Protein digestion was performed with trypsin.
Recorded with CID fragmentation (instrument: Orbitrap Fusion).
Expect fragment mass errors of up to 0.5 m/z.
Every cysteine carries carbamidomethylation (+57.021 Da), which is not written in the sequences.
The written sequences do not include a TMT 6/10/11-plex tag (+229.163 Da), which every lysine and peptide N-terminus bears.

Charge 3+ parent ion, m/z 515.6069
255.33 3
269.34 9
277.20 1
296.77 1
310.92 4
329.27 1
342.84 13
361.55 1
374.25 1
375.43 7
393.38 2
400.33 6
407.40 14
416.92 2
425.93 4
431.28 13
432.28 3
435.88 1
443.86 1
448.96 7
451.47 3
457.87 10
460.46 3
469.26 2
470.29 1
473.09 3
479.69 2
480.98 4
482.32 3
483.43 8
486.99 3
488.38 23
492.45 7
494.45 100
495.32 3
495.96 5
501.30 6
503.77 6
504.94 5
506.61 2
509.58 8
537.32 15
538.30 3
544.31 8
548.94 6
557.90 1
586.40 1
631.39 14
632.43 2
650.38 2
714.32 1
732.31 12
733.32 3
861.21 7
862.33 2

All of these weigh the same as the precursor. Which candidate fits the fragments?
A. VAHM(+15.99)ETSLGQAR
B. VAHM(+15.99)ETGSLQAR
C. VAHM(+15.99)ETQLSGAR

A, peptide VAHM(+15.99)ETSLGQAR. Tally of matched b and y ions: 18 for A, 16 for B and 14 for C.

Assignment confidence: near certain
Marked peaks: 431.28 = y4, 544.31 = y5 +L, 631.39 = y6 +S, 732.31 = y7 +T, 329.27 = b1 +V, 400.33 = b2 +A, 537.32 = b3 +H, 269.34 = b3 2+, 342.84 = b4 2+ +M(+15.99), 407.40 = b5 2+ +E, 457.87 = b6 2+ +T, 501.30 = b7 2+ +S, 432.28 = y4 M+1, 538.30 = b3 M+1, 632.43 = y6 M+1, 733.32 = y7 M+1